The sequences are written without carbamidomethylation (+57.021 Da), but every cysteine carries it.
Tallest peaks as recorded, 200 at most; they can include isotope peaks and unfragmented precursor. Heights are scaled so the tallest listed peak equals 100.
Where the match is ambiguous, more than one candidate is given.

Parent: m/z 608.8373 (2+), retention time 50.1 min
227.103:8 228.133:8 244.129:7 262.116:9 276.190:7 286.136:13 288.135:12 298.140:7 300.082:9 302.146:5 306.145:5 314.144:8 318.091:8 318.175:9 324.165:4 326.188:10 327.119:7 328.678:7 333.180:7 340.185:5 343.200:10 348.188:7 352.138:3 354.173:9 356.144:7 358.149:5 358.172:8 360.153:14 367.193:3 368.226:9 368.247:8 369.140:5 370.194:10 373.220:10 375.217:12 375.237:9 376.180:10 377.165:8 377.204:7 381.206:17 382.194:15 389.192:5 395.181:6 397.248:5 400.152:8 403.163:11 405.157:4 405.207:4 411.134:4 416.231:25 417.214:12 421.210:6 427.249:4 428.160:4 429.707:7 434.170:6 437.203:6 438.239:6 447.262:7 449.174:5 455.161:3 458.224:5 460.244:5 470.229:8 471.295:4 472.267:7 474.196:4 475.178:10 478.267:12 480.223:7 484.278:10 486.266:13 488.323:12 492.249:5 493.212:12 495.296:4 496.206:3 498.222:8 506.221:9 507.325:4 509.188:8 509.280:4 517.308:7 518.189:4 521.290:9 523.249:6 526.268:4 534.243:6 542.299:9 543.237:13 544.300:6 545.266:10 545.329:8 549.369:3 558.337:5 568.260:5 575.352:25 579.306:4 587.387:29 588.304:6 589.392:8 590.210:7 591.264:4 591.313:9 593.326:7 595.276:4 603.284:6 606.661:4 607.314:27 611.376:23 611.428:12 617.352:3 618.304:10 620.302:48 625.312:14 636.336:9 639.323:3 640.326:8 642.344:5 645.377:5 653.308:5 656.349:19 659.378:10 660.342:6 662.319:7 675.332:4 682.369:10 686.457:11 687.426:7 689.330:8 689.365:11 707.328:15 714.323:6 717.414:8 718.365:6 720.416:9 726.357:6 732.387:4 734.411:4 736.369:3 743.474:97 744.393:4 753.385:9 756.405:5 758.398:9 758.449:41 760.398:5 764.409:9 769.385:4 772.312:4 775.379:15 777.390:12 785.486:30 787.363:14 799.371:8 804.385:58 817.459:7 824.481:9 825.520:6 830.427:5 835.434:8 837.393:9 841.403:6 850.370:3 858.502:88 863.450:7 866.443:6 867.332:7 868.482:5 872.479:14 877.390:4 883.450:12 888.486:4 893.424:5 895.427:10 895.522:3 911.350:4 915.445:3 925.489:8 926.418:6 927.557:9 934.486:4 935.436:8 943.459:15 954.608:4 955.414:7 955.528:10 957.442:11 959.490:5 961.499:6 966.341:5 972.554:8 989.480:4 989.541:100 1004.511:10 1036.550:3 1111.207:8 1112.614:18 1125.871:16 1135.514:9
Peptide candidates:
1. NLMDGVVLVTR (confidence 0.99)
Modified residues: none
Formula: C52H93N15O16S
Precursor mass error: -3.7 ppm
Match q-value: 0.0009
Order taken from the database: N1-L2, V9-R11
Interpreted peaks: b2 228.13, y3 375.24, int(MDGV) 403.16, y4-NH3 471.30, b4 474.20, y9-H2O^2+ 486.27, y4 488.32, y5 587.39, y6 686.46, y7 743.47, y8 858.50, y9 989.54

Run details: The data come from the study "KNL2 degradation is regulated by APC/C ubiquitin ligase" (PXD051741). Sample: Arabidopsis thaliana. Experimental condition: extract: IgG bead affinity purification, in-gel tryptic digest. Cleaved with trypsin. Instrument of acquisition: maXis.